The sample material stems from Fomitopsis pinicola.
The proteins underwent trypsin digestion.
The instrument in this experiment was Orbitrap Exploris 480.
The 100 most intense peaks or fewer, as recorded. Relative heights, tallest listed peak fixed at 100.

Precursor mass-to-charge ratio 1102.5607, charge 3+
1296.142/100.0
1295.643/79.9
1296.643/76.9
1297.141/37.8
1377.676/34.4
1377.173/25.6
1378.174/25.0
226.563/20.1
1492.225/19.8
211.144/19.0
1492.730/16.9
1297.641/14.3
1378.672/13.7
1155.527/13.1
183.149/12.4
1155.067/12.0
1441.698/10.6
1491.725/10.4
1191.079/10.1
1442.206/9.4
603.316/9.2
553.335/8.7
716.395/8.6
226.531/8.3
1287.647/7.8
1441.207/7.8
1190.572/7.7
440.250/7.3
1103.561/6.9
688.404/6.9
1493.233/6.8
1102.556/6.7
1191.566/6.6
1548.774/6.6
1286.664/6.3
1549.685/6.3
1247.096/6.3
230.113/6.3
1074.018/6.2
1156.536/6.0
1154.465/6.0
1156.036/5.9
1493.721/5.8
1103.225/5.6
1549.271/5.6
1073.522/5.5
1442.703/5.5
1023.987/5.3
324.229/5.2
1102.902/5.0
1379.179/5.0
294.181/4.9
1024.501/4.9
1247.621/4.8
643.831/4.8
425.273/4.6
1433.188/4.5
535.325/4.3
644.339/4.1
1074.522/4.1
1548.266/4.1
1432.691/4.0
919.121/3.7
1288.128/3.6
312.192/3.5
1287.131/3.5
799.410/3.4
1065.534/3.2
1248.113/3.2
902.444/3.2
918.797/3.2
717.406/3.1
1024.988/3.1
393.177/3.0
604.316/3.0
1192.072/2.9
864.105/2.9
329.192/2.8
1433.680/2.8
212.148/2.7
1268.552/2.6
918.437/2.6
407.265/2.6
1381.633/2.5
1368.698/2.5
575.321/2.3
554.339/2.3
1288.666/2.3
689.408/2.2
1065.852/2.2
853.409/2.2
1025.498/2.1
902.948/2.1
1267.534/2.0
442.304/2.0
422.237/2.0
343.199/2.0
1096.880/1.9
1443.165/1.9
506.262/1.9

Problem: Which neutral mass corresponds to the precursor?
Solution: Evaluating 3 × (m/z − 1.00728) gives 3304.660 Da.

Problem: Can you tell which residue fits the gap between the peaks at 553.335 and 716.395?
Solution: Gap of 163.060 observed, consistent with residue mass 163.063 for tyrosine (Y).

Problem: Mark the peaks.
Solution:
m/z 183.149: a2+
m/z 211.144: b2+
m/z 212.148: b2+ iso1
m/z 230.113: int. TQ
m/z 294.181: int. PIT-H2O
m/z 312.192: int. PIT
m/z 324.229: b3+
m/z 329.192: y3+
m/z 343.199: int. ITQ
m/z 393.177: int. TQY
m/z 407.265: b4-H2O+
m/z 425.273: b4+
m/z 440.250: int. PITQ
m/z 506.262: int. ITQY
m/z 535.325: b5-H2O+
m/z 553.335: b5+
m/z 554.339: b5+ iso1
m/z 603.316: int. PITQY
m/z 604.316: int. PITQY iso1
m/z 643.831: y12++
m/z 644.339: y12++ iso1
m/z 688.404: a6+
m/z 689.408: a6+ iso1
m/z 716.395: b6+
m/z 799.410: y8+
m/z 902.444: y17++
m/z 902.948: y17++ iso1
m/z 1023.987: y19++
m/z 1073.522: y20++
m/z 1074.018: y20++ iso1
m/z 1074.522: y20++ iso2
m/z 1096.880: parent-NH3+++
m/z 1102.556: parent+++
m/z 1155.067: y21++
m/z 1190.572: y22++
m/z 1191.079: y22++ iso1
m/z 1286.664: y12+
m/z 1287.131: y24-NH3++
m/z 1295.643: y24++
m/z 1296.142: y24++ iso1
m/z 1296.643: y24++ iso2
m/z 1297.141: y24++ iso3
m/z 1377.173: y25++
m/z 1377.676: y25++ iso1
m/z 1378.174: y25++ iso2
m/z 1378.672: y25++ iso3
m/z 1432.691: y26-NH3++
m/z 1433.188: y26-NH3++ iso1
m/z 1433.680: y26-NH3++ iso2
m/z 1441.207: y26++
m/z 1441.698: y26++ iso1
m/z 1442.206: y26++ iso2
m/z 1442.703: y26++ iso3
m/z 1491.725: y27++
m/z 1492.225: y27++ iso1
m/z 1492.730: y27++ iso2
m/z 1493.233: y27++ iso3
m/z 1548.266: y28++
m/z 1548.774: y28++ iso1
m/z 1549.271: y28++ iso2

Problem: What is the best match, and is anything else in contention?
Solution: LPITQYPLAYVNEVAMTDMSLRPSATNPGR, 99%

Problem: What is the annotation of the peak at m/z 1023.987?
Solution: m/z 1023.987 is labelled y19++, which refers to the last 19 residues (NEVAMTDMSLRPSATNPGR), charge 2+.

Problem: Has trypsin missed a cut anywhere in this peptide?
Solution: No.

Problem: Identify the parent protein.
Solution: xylan 1,4-beta-xylosidase (FOMPIDRAFT_85022, S8E7L3, Fomitopsis schrenkii), residues 566 to 595.